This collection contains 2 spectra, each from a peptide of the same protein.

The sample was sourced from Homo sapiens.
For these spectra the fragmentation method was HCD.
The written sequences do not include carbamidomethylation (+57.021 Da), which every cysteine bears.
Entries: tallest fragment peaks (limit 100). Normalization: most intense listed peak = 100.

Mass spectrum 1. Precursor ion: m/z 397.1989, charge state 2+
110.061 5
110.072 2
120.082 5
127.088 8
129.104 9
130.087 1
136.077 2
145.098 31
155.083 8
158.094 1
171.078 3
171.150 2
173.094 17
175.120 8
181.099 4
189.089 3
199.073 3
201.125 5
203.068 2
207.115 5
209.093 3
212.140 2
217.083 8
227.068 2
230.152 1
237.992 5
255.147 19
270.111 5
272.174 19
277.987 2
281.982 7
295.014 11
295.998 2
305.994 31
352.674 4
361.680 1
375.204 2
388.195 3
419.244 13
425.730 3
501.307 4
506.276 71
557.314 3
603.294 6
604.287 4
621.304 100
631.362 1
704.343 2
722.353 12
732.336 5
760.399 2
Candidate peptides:
1. ATDSFPR | 99%
Fragment annotation: 621.30 [y5], 506.28 [y4], 145.10 [a2], 272.17 [y2], 255.15 [y2-NH3], 173.09 [b2], 419.24 [y3], 722.35 [y6], 175.12 [y1], 155.08 [b2-H2O], 217.08 [int. TD], 603.29 [y5-H2O], 120.08 [imm(F)], 270.11 [b3-H2O], 352.67 [y6-H2O^2], 189.09 [int. TD-CO], 199.07 [int. TD-H2O], 388.20 [parent-H2O^2], 704.34 [y6-H2O], 203.07 [int. DS], 158.09 [y1-NH3], 361.68 [y6^2]

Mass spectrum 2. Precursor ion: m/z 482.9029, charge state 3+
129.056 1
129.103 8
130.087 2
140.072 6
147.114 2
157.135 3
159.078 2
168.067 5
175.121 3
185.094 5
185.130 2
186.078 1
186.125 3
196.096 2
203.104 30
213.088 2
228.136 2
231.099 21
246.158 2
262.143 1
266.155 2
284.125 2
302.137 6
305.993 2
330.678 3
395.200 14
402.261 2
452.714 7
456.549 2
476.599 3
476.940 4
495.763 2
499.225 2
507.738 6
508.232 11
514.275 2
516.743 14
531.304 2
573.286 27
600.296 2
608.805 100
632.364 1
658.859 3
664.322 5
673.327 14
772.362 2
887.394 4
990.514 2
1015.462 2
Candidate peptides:
1. TEALQDEEERAR | 99%
Fragment annotation: 608.81 [y10^2], 203.10 [a2], 573.29 [y9^2], 231.10 [b2], 516.74 [y8^2], 395.20 [y6^2], 673.33 [y11^2], 508.23 [y8-NH3^2], 452.71 [y7^2], 302.14 [b3], 507.74 [y8-H2O^2], 664.32 [y11-H2O^2], 887.39 [y7-NH3], 157.14 [int. AL-CO], 175.12 [y1], 330.68 [y5^2], 1015.46 [y8-NH3], 266.16 [y4^2], 600.30 [y10-NH3^2], 284.13 [b3-H2O], 772.36 [y6-NH3], 185.13 [int. AL], 514.28 [y4-NH3], 213.09 [b2-H2O], 246.16 [y2], 531.30 [y4], 402.26 [y3]

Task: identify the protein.
Melanoma-associated antigen B10 (MAGEB10, Q96LZ2).

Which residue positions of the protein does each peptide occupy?
ATDSFPR (102-108), TEALQDEEERAR (308-319).

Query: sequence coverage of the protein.
Coverage 5% (19/347 residues).